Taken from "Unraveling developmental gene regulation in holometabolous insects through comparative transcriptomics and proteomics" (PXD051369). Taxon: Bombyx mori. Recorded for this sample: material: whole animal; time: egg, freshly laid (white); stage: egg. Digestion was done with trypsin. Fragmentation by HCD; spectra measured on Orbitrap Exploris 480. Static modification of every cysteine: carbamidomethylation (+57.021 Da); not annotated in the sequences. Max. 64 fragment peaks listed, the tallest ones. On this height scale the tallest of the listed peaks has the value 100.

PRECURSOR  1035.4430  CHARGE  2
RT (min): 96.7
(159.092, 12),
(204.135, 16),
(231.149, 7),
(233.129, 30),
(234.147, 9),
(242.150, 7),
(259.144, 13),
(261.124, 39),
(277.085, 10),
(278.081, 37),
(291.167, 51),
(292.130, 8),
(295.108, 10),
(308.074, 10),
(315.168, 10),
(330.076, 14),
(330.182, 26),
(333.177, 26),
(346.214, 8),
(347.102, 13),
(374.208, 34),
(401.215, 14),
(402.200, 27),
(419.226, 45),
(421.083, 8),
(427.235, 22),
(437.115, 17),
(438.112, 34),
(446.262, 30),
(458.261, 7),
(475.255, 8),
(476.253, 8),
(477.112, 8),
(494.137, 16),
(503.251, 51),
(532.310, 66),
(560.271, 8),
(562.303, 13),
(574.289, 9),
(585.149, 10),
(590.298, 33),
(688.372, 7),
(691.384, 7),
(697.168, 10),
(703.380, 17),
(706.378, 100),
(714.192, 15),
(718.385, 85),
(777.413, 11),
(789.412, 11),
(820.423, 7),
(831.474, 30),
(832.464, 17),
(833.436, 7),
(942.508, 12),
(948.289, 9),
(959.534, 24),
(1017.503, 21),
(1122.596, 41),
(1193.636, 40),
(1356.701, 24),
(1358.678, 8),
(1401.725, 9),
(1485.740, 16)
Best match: M[Dioxidation]NCM[Oxidation]EYAYQLWLQGSK (probable)
Formula: C89H132N22O29S3
Precursor mass error: +1.1 ppm
Share of listed intensity explained: 50%
Bonds covered: 13 of 15
Ions assigned: {"234.147": "y2+", "291.167": "y3+", "419.226": "y4+", "532.310": "y5+", "718.385": "y6+", "831.474": "y7+", "959.534": "y8+", "1122.596": "y9+", "1193.636": "y10+", "1356.701": "y11+", "1485.740": "y12+", "278.081": "b2+", "438.112": "b3+", "585.149": "b4+", "714.192": "b5+", "948.289": "b7+", "401.215": "y4-H2O+", "402.200": "y4-NH3+", "942.508": "y8-NH3+", "421.083": "b3-NH3+", "697.168": "b5-NH3+", "242.150": "QL internal", "277.085": "M[Oxidation]E internal", "292.130": "YQ internal", "308.074": "CM[Oxidation] internal", "437.115": "CM[Oxidation]E internal", "476.253": "AYQL internal", "159.092": "immonium W"}